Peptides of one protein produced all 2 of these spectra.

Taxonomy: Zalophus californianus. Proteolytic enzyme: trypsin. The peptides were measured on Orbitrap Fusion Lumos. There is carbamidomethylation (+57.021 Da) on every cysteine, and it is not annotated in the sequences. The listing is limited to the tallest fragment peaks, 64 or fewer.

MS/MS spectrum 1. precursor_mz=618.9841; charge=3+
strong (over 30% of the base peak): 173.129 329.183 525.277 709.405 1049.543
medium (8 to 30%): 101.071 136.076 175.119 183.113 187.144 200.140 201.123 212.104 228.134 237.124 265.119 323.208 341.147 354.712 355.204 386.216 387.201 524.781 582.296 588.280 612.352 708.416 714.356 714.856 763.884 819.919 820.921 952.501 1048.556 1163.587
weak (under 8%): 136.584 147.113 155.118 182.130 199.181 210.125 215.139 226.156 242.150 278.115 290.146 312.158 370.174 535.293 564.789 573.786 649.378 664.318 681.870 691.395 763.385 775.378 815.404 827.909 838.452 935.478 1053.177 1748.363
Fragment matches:
mz,ion
175.119,y1
290.146,y2
387.201,y3
612.352,y5
709.405,y6
355.204,y6^2+
838.452,y7
952.501,y8
1049.543,y9
525.277,y9^2+
1163.587,y10
582.296,y10^2+
714.356,y12^2+
763.884,y13^2+
827.909,y14^2+
201.123,b2
329.183,b3
370.174,y3-NH3
935.478,y8-NH3
573.786,y10-NH3^2+
183.113,b2-H2O
312.158,b3-NH3
173.129,a2
200.140,internal QV-CO
212.104,internal NP
226.156,internal PK
228.134,internal QV
237.124,internal TY-CO
242.150,internal IQ
265.119,internal TY
278.115,internal YN
323.208,internal PPK
341.147,internal PNE
535.293,internal PPKPN(deam)
101.071,Imm-Q
136.076,Imm-Y
714.856,y12^2+ isotope
Candidates, best first:
#1 SIQVTYNPNEPPKPN(deam)R | very strong

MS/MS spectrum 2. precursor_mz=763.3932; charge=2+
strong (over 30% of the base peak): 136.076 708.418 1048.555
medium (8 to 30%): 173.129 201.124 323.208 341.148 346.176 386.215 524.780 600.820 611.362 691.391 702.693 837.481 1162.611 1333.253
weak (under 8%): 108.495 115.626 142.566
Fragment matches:
mz,ion
386.215,y3
611.362,y5
708.418,y6
1048.555,y9
524.780,y9^2+
1162.611,y10
201.124,b2
691.391,y6-NH3
346.176,b3-H2O
173.129,a2
323.208,internal PPK
341.148,internal PNE
136.076,Imm-Y
Candidates, best first:
#1 VTYNPNEPPKPNR | very strong

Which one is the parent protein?
Fibrinogen gamma chain (FGG, A0A6J2DFB1).

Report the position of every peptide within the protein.
SIQVTYNPNEPPKPNR (89-104), VTYNPNEPPKPNR (92-104).

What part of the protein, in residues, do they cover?
They cover 4% of the protein, 16 of its 445 residues.